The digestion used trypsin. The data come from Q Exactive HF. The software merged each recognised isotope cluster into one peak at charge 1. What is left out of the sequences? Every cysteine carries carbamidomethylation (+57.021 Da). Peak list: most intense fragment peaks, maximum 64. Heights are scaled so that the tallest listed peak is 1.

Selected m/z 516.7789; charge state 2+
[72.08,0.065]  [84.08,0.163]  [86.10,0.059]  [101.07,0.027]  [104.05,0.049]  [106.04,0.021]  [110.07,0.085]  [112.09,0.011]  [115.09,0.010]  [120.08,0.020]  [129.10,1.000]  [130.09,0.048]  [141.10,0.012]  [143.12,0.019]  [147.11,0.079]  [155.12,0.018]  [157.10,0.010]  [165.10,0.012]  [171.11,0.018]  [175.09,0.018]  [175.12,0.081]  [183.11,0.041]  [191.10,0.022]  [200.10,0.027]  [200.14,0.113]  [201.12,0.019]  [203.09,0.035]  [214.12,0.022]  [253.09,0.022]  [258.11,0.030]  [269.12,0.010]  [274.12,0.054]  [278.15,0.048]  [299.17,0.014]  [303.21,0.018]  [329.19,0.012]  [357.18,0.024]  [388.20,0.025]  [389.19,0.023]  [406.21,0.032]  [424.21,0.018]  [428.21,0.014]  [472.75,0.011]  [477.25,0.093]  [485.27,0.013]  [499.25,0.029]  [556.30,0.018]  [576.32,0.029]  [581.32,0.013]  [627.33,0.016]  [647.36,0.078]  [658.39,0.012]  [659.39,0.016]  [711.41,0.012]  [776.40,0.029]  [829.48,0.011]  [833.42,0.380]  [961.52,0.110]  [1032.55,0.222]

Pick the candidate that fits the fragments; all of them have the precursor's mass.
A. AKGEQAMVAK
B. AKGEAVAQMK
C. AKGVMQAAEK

Answer: B

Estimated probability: 0.99
What each peak is:
147.11: y1
278.15: y2
406.21: y3
477.25: y4
576.32: y5
647.36: y6
776.40: y7
833.42: y8
961.52: y9
200.14: b2
129.10: y1-H2O
130.09: y1-NH3
388.20: y3-H2O
389.19: y3-NH3
472.75: y9-NH3++
183.11: b2-NH3
1032.55: precursor
258.11: internal-GEA
299.17: internal-VAQ
357.18: internal-GEAV
72.08: imm V
84.08: imm K-NH3
101.07: imm Q
104.05: imm M